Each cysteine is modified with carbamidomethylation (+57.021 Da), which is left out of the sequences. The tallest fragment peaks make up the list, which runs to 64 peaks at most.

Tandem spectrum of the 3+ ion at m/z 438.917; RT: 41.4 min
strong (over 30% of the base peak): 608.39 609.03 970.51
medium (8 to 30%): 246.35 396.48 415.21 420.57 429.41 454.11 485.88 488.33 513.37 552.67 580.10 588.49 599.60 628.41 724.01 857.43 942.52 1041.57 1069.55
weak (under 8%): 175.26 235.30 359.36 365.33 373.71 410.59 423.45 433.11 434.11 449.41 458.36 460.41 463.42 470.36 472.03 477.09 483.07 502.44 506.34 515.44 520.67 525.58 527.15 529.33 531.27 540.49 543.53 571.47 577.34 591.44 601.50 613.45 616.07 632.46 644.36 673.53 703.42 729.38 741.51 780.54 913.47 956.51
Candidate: VGGRLEDTQLVK [99%]
Formula: C56H99N17O19 | Matched intensity: 26% | Taxon: Pogona vitticeps | Precursor neutral mass: 1313.729 Da | Stretches of unproven order: G3-E6, T8-Q9, V11-K12
Labelled peaks:
246.35 → y2+
359.36 → y3+
580.10 → y10++
588.49 → y5+
599.60 → y11-H2O++
608.39 → y11++
703.42 → y6+
956.51 → b9+
1069.55 → b10+

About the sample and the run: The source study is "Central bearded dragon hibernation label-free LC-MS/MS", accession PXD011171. Organism of origin: Pogona vitticeps. Digestion enzyme: trypsin. Run on Orbitrap Fusion Lumos. MS2 resolution: low (0.5 m/z tolerance).